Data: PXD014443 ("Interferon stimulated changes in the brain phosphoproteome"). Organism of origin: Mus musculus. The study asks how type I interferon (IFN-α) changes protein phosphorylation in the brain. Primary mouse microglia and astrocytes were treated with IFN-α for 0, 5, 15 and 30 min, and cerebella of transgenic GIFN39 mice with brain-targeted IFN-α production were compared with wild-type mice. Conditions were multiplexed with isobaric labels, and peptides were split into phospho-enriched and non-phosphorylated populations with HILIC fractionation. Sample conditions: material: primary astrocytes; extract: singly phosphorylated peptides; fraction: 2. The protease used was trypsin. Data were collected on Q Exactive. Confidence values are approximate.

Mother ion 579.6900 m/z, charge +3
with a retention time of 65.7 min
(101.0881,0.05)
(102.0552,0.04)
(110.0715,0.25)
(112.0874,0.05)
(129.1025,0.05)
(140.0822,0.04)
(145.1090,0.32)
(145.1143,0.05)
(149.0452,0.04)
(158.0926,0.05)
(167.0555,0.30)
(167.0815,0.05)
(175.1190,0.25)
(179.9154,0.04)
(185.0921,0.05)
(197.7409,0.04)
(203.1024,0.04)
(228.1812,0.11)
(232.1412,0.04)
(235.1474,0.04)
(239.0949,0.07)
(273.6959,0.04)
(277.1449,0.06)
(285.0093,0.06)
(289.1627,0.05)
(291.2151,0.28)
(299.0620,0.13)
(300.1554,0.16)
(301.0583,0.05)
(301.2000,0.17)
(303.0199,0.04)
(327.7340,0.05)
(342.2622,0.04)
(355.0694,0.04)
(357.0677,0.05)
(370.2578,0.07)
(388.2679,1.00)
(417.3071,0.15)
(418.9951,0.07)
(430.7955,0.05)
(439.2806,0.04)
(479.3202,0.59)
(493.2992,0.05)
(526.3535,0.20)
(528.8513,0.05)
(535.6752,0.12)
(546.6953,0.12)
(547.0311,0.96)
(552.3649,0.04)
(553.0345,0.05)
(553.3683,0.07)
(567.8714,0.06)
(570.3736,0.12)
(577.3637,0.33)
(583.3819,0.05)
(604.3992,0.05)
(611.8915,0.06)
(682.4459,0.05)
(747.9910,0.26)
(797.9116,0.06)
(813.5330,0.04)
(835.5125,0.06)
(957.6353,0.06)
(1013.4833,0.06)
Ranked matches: {"[iTRAQ4plex]-K[iTRAQ4plex]PS[Phospho]VPK[iTRAQ4plex]TVPK[iTRAQ4plex]": 0.99}
Molecular formula: C66[13C]12H138N17[15N]4O20P | Monoisotopic mass: 1736.0449 Da | Precursor error: +1.9 ppm | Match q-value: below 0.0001 | Organism: Mus musculus | Measured neutral mass: 1736.048 Da | Order not fixed by the main ion series: P2-S3, K6-V8
Assignments:
ion	m/z
cleaved tag	145.1090
y1	291.2151
y2-H2O	370.2578
y2	388.2679
b1	417.3071
y5++	430.7955
y6++	479.3202
b6-H3PO4++	526.3535
y7++	528.8513
p-H3PO4+++	547.0311
y4-H2O	570.3736
b3-H3PO4	583.3819
y9-H3PO4++	611.8915
b4-H3PO4	682.4459
y6	957.6353